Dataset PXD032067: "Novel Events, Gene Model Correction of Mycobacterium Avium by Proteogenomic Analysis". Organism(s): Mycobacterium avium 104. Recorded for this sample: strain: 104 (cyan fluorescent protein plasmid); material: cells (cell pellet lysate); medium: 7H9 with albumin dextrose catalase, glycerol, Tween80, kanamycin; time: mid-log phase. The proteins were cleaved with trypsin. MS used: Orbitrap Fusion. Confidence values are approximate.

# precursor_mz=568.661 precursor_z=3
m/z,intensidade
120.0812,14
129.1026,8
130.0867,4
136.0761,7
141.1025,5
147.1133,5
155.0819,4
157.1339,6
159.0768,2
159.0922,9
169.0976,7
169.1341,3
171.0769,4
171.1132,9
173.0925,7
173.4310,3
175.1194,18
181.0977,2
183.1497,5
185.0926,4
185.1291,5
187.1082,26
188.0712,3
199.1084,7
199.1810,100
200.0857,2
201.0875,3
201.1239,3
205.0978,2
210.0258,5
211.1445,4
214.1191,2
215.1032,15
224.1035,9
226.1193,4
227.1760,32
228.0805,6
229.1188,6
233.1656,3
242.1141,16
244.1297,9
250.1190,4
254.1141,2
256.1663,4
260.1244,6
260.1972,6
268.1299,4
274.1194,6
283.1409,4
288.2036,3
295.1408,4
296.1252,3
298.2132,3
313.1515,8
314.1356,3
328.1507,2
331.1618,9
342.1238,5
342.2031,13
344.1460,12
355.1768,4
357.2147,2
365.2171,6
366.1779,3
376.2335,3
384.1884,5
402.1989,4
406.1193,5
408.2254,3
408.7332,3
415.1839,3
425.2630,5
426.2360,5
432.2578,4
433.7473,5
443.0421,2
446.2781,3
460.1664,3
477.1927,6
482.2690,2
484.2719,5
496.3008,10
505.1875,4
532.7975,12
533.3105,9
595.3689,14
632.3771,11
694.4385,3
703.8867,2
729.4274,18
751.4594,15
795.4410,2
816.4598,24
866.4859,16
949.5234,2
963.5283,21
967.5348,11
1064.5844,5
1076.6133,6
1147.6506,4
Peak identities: {"175.1194": "y1", "432.2578": "y3", "632.3771": "y5", "729.4274": "y6", "365.2171": "y6^2+", "816.4598": "y7", "408.7332": "y7^2+", "963.5283": "y8", "482.2690": "y8^2+", "1076.6133": "y9", "1147.6506": "y10", "703.8867": "y13^2+", "227.1760": "b2", "298.2132": "b3", "199.1810": "a2", "226.1193": "int TAA-H2O", "242.1141": "int AST-H2O", "244.1297": "int TAA", "256.1663": "int AAL", "260.1244": "int AST", "331.1618": "int ASTA", "357.2147": "int TAAL", "120.0812": "imm. F"}
Match: LLASTAALFSPSIKER
P(correct): 0.99
Modified residues: none
Formula: C77H130N20O23
Backbone bonds with an ion: 10 of 15
Measured neutral mass: 1702.961 Da
Order not shown by the fragments: S4-A6, S12-I13, K14-E15